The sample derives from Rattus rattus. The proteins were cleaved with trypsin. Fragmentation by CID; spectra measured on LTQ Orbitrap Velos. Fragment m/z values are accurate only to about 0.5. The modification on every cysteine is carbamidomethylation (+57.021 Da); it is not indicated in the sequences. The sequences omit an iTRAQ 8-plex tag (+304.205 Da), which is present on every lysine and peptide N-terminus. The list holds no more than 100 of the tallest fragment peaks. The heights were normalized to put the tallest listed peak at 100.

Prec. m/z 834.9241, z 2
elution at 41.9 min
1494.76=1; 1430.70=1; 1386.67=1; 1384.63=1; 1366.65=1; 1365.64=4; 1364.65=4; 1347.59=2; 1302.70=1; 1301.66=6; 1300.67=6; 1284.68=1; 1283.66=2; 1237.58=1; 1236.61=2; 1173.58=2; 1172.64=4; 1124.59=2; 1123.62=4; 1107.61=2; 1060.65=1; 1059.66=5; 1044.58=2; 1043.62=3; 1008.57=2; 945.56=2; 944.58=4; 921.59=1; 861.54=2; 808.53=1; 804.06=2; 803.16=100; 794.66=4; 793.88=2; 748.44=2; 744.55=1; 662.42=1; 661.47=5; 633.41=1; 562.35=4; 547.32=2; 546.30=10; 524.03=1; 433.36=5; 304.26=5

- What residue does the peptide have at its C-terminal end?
  R (arginine).

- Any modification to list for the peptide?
  Yes, the peptide carries oxidation on M4.

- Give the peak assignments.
  y2 at 304.26, y4 at 546.30, y6 at 748.44, y7 at 861.54, y9 at 1107.61, y10 at 1236.61, b2 at 562.35, b4 at 808.53, b5 at 921.59, b7 at 1123.62, b9 at 1365.64, b10 at 1494.76, a3 at 633.41, y4 iso1 at 547.32, b7 iso1 at 1124.59, y10 iso1 at 1237.58, b9 iso1 at 1366.65

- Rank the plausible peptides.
  1) QEVM[Oxidation]ISDLEER (prob. 99%)

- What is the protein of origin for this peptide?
  Myosin-10 (Myh10, Q9JLT0, Rattus norvegicus), residues 1032 to 1042.

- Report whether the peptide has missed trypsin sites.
  Zero.

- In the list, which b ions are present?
  b2, b4, b5, b7, b9 and b10.

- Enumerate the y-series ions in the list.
  y2, y4, y6, y7, y9 and y10.